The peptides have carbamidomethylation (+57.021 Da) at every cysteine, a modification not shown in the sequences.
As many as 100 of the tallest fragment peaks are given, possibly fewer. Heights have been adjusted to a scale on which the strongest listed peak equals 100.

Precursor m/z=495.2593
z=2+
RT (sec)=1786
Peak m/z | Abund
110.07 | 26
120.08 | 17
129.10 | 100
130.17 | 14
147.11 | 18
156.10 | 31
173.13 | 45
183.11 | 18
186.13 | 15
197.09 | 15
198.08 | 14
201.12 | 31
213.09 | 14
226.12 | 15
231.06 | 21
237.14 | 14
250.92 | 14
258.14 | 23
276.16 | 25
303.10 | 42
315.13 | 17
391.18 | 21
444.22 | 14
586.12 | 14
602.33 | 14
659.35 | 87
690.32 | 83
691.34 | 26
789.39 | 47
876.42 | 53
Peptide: LSVGLEDEK, probability 99%
Modified residues: none
Monoisotopic mass: 988.5077 Da
Explained intensity: 52%
Backbone bonds with an ion: 6 of 8
Precursor neutral mass: 988.504 Da
Fragment annotation:
- 129.10: y1-H2O+
- 147.11: y1+
- 173.13: a2+
- 183.11: b2-H2O+
- 201.12: b2+
- 258.14: y2-H2O+
- 276.16: y2+
- 391.18: y3+
- 690.32: y6+
- 789.39: y7+
- 876.42: y8+

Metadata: Proteolysis was carried out with trypsin. The spectra were recorded with HCD fragmentation.